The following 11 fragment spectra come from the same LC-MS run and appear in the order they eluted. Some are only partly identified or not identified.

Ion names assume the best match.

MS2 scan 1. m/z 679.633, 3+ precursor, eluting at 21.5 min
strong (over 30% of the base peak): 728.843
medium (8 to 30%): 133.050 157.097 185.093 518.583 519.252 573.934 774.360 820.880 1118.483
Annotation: b2-H2O 185.093, y13++ 728.843
Plausible peptides:
- TTFC(+57.02)AGMSTTQRSESMNK (prob. 60%)
Neutral mass: 2035.877 Da

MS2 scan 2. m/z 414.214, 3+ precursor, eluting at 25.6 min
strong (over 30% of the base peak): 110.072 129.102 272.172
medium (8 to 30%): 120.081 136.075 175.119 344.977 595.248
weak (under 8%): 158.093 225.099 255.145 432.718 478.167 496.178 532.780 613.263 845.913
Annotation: imm H 110.072, y1-NH3 158.093, y1 175.119, b2 225.099, y2-NH3 255.145, y2 272.172, b5-H2O 496.178, b6-H2O 595.248, b6 613.263
Plausible peptides:
- HSDSSVLKDPR (prob. 90%)
Formula: C51H85N17O19
Theoretical neutral mass: 1239.6208 Da
Bond coverage: 4 of 10
Neutral mass: 1239.620 Da

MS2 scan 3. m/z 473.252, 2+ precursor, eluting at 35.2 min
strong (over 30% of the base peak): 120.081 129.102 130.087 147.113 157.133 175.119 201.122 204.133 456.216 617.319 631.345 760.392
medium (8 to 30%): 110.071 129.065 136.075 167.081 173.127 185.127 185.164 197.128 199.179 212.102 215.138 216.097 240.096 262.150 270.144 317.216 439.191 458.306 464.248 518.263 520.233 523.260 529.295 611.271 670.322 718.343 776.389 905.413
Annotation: y1-H2O 129.102, y1-NH3 130.087, y1 147.113, y2 204.133, b2 216.097, y3 317.216, prec-H2O++ 464.248, b7-H2O 611.271, y7 617.319
Plausible peptides:
- QSIGAGDLGK (prob. 80%)
Neutral mass: 944.489 Da

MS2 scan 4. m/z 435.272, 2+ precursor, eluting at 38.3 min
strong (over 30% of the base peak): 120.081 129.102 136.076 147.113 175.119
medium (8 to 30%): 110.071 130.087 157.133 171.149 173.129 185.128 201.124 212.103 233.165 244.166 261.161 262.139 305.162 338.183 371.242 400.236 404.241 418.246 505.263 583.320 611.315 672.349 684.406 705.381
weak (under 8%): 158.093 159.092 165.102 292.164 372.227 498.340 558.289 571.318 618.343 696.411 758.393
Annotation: none
Plausible peptides: no reliable match
Neutral mass: 868.529 Da

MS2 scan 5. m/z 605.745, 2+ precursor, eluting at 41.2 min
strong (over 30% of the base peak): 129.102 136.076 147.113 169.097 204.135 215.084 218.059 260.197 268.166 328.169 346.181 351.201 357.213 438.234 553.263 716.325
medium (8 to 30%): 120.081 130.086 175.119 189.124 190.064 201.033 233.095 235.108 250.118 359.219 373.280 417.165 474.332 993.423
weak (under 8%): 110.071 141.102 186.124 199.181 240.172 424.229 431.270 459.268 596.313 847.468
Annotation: none
Plausible peptides: unknown
Neutral mass: 1209.475 Da

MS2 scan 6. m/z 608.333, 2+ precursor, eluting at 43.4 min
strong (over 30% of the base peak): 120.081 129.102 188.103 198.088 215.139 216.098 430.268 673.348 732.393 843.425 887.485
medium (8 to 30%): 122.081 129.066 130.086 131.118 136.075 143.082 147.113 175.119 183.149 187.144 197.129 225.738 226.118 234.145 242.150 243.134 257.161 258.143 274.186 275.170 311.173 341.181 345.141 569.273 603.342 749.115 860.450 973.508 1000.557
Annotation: y1-H2O 129.102, y1-NH3 130.086, y1 147.113, a2 188.103, b2-H2O 198.088, b2 216.098, y2 234.145, b3-H2O 311.173, y4 430.268, y6 673.348, y8 887.485, y9 1000.557
Plausible peptides:
- NTITIDQPVSK (prob. 95%)
Formula: C52H90N14O19
Theoretical neutral mass: 1214.6507 Da
Bond coverage: 6 of 10
Neutral mass: 1214.651 Da

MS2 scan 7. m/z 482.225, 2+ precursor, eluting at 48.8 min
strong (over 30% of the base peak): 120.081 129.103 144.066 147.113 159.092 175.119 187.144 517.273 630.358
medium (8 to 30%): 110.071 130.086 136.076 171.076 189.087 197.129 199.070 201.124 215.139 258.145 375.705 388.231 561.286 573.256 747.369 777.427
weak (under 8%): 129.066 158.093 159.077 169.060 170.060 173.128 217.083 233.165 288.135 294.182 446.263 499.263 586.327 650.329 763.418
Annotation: y1-H2O 129.103, y1-NH3 130.086, y1 147.113, imm W 159.092, a2 189.087, b2-H2O 199.070, b2 217.083, y2-H2O 258.145, y4 446.263, y5 561.286, y6 747.369
Plausible peptides:
- DTWDGLEK (prob. 90%)
Formula: C42H62N10O16
Theoretical neutral mass: 962.4345 Da
Bond coverage: 4 of 7
Neutral mass: 962.435 Da

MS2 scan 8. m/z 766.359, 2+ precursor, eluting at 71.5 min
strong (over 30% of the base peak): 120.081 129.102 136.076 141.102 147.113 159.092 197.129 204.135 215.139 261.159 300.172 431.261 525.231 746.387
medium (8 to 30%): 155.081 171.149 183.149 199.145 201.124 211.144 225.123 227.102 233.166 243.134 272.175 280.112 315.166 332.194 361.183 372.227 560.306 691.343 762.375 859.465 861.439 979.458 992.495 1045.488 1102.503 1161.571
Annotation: none
Plausible peptides: unassigned
Neutral mass: 1530.703 Da

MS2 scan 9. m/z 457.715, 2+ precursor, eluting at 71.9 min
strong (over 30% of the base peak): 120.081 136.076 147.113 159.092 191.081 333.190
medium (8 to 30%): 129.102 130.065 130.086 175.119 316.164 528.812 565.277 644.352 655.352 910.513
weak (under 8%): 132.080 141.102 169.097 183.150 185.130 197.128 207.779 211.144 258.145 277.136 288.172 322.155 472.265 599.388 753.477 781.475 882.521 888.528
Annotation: none
Plausible peptides: no peptide assigned
Neutral mass: 913.415 Da

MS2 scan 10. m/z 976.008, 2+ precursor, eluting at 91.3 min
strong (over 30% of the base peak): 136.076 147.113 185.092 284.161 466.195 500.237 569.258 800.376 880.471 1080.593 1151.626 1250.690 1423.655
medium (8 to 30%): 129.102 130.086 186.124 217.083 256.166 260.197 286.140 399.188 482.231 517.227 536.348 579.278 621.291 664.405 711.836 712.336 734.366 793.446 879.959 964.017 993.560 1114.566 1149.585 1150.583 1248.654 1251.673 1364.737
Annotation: none
Plausible peptides: unidentified
Neutral mass: 1950.001 Da

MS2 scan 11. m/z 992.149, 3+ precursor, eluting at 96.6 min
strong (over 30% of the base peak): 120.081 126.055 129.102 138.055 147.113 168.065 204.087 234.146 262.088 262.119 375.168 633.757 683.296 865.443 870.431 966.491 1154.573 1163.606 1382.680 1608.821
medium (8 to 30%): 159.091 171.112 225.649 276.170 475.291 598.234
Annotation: none
Plausible peptides: unknown
Neutral mass: 2973.425 Da

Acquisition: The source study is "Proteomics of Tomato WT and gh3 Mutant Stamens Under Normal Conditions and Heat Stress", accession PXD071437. The sample under study is from Solanum lycopersicum. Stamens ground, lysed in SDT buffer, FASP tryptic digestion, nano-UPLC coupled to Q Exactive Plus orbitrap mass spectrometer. Sample details: strain: Micro-Tom; material: stamens from 10 mm floral buds. Proteins were subjected to digestion with trypsin.